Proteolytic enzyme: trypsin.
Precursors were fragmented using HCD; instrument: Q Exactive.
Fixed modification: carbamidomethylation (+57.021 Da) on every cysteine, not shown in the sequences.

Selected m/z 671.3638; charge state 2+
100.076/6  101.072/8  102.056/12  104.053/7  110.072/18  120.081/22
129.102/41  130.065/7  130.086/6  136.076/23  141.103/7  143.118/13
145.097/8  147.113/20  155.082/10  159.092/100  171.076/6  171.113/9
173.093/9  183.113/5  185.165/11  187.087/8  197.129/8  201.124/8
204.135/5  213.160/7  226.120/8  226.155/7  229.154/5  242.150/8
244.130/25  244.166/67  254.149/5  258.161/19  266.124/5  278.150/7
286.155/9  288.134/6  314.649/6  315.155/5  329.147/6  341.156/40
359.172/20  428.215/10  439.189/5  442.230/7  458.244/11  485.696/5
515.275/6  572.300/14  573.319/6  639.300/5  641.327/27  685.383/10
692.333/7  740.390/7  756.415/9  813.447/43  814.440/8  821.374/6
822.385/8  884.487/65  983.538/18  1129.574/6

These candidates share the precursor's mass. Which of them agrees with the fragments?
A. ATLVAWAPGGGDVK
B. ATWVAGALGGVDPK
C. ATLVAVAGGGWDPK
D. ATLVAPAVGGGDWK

B, namely ATWVAGALGGVDPK. Counting the matched b and y ions gives 2 for A, 12 for B, 4 for C and 2 for D.

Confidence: 0.99
Assigned peaks: {"147.113": "y1", "244.166": "y2", "515.275": "y5", "572.300": "y6", "685.383": "y7", "756.415": "y8", "813.447": "y9", "884.487": "y10", "173.093": "b2", "359.172": "b3", "458.244": "b4", "983.538": "b11", "129.102": "y1-H2O", "130.086": "y1-NH3", "226.155": "y2-H2O", "155.082": "b2-H2O", "341.156": "b3-H2O", "145.097": "a2", "143.118": "internal-VA-CO", "171.113": "internal-VA", "242.150": "internal-GAL", "258.161": "internal-WV-CO", "286.155": "internal-WV", "288.134": "internal-TW", "329.147": "internal-GGVD", "159.092": "imm. W"}